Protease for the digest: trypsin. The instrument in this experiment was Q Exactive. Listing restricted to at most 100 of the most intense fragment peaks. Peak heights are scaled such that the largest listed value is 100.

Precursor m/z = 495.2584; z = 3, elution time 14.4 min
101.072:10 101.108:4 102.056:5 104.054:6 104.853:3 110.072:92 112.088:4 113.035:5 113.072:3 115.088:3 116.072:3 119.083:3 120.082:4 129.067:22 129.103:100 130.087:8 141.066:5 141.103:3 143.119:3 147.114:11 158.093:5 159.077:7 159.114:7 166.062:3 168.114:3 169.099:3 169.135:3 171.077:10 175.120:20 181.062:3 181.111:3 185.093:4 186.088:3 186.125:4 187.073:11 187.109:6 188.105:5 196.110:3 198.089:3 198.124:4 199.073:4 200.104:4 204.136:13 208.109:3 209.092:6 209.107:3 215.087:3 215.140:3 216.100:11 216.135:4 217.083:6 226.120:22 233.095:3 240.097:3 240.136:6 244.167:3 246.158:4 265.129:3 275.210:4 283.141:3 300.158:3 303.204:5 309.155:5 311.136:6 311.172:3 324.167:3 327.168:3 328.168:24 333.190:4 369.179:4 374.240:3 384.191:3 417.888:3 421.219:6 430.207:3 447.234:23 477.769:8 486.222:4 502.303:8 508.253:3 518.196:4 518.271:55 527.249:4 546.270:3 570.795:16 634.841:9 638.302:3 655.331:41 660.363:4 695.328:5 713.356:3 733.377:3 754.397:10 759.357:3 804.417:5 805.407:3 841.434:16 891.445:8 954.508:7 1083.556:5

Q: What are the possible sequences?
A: {"TNKGELSVHANSAR": "99%"}

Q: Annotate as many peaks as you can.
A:
- immonium K, 101.108
- immonium E, 102.056
- immonium H, 110.072
- immonium R-NH3, 112.088
- int. SA-H2O, 141.066
- y1-NH3, 158.093
- int. SA, 159.077
- int. SV-CO, 159.114
- int. SV-H2O, 169.099
- y1, 175.120
- int. AN, 186.088
- int. KG, 186.125
- int. GE, 187.073
- int. SV, 187.109
- a2, 188.105
- b2-H2O, 198.089
- b2-NH3, 199.073
- b2, 216.100
- y2, 246.158
- int. GEL, 300.158
- int. SVH, 324.167
- b3-NH3, 327.168
- y6²⁺, 328.168
- y3, 333.190
- b4-NH3, 384.191
- y8²⁺, 421.219
- y4-NH3, 430.207
- y4, 447.234
- y9²⁺, 477.769
- y5, 518.271
- y11²⁺, 570.795
- y12²⁺, 634.841
- y6-NH3, 638.302
- y6, 655.331
- b7-NH3, 713.356
- y7, 754.397
- y8, 841.434
- y9, 954.508
- y10, 1083.556

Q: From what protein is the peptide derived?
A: Lysine--tRNA ligase (lysS, Q7WK46), residues 128 to 141.